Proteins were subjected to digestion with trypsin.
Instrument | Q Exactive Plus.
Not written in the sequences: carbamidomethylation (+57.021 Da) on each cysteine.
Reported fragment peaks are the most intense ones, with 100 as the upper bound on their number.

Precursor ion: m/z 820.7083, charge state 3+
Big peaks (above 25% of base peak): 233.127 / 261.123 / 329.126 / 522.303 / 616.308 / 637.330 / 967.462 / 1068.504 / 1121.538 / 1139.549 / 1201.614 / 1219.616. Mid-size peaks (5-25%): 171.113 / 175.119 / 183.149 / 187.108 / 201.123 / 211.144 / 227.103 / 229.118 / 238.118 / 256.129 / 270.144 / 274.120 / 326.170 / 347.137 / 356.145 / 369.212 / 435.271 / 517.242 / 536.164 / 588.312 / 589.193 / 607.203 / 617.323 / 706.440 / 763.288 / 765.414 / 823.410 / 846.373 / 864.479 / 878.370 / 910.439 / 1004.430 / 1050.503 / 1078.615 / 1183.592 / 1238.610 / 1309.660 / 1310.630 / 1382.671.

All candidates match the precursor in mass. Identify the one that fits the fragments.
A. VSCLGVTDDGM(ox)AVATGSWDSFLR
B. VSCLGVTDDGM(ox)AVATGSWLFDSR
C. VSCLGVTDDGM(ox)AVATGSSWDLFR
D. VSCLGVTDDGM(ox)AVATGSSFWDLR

Answer: A
How many b and y ions match? 16 for A, 14 for B, 14 for C and 13 for D.

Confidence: 99%
Peak labels: y1 at 175.119; y3 at 435.271; y4 at 522.303; y5 at 637.330; y6 at 823.410; y7 at 910.439; y8 at 967.462; y9 at 1068.504; y10 at 1139.549; y11 at 1238.610; y12 at 1309.660; b2 at 187.108; b3 at 347.137; b5 at 517.242; b6 at 616.308; b10 at 1004.430; y9-H2O at 1050.503; y10-H2O at 1121.538; b3-H2O at 329.126; internal-LG at 171.113; internal-VT at 201.123; internal-CL at 274.120